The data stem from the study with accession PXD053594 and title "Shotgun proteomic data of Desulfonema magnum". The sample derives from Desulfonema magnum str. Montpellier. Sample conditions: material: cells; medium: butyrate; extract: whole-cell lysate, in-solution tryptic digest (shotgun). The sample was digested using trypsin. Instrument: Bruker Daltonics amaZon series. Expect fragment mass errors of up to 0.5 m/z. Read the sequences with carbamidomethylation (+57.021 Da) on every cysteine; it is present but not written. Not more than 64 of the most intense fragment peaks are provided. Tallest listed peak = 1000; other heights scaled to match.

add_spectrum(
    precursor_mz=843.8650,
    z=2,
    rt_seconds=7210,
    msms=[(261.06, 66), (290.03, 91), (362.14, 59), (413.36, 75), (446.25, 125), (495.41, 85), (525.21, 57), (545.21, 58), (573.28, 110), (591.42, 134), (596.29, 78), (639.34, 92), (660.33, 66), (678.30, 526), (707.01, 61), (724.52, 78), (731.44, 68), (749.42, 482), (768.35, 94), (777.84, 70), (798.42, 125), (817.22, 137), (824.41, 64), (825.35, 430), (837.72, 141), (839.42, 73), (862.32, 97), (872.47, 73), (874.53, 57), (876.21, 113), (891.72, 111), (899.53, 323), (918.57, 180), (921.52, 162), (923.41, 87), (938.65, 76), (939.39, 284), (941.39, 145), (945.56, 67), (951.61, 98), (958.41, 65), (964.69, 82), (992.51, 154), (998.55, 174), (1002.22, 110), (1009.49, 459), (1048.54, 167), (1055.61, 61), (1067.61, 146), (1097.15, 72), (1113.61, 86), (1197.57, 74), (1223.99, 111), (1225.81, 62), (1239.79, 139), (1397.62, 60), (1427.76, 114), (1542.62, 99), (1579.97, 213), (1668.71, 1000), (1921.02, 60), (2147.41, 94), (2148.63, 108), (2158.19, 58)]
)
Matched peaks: 290.03 y2, 413.36 y7^2+, 639.34 y5, 731.44 b6-H2O, 749.42 b6, 768.35 y6, 825.35 y7, 862.32 b7, 921.52 y8-NH3, 938.65 y8, 1048.54 b9, 1067.61 y9, 1397.62 b12
Proposed peptides:
  TEIFEELGEDYADR	90%
Molecular formula: C73H107N17O29; Precursor mass error: -15.8 ppm; Protein's organism: Desulfonema magnum; Observed mass: 1685.715 Da; Residues the ladder does not order: T1-E5, D10-A12, D13-R14